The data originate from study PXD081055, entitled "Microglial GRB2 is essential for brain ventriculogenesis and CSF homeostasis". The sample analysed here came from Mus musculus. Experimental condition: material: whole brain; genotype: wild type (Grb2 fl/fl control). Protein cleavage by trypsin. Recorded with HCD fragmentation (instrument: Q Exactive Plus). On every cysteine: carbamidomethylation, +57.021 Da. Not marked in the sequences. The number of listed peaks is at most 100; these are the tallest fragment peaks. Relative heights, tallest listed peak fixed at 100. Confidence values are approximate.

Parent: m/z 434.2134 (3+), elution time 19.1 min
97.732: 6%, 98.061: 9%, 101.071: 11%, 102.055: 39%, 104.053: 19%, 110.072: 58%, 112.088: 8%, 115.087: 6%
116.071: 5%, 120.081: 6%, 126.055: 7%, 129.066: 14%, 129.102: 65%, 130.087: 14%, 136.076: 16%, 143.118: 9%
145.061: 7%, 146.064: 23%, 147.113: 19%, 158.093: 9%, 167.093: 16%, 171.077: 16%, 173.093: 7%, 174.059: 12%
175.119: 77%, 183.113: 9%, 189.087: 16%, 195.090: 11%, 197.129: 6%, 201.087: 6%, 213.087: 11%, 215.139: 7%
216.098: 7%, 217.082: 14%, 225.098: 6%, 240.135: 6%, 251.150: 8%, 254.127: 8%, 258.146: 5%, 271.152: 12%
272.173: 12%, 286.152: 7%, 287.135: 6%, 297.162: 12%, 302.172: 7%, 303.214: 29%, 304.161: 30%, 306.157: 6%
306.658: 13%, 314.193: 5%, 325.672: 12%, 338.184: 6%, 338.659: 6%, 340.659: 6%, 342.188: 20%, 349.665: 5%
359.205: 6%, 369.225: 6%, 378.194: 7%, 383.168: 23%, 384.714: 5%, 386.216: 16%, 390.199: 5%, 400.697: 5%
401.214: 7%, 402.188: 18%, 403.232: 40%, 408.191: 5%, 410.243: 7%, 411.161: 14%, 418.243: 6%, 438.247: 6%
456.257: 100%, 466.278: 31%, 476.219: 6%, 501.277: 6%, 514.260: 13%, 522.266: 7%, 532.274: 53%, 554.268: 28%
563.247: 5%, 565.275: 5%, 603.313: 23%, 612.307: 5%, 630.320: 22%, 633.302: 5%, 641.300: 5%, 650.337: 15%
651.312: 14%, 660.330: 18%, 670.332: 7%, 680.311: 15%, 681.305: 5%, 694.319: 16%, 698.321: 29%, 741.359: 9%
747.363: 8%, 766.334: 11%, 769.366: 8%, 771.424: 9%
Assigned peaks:
mz,ion
175.12,y1 +R
304.16,y2 +E
403.23,y3 +V
532.27,y4 +E
603.31,y5 +A
660.33,y6 +G
747.36,y7 +S
271.15,b2 +NR
342.19,b3 +A
554.27,b5 +PD
641.30,b6 +S
698.32,b7 +G
349.67,b7++
769.37,b8 +A
158.09,y1-NH3
286.15,y2-H2O
287.14,y2-NH3
514.26,y4-H2O
254.13,b2-NH3
680.31,b7-H2O
340.66,b7-H2O++
314.19,a3
741.36,a8
216.10,int SGA
102.06,Imm-E
112.09,Imm-R-NH3
Ranking:
- NRAPDSGAEVER: near certain, 99%
PTMs: none; Molecular formula: C51H85N19O21; Monoisotopic mass: 1299.6167 Da; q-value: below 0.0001; Protein: Microtubule-associated protein 1A (Map1a, Q9QYR6); Protein positions: 606-617; Order taken from the database: N1-R2, P4-D5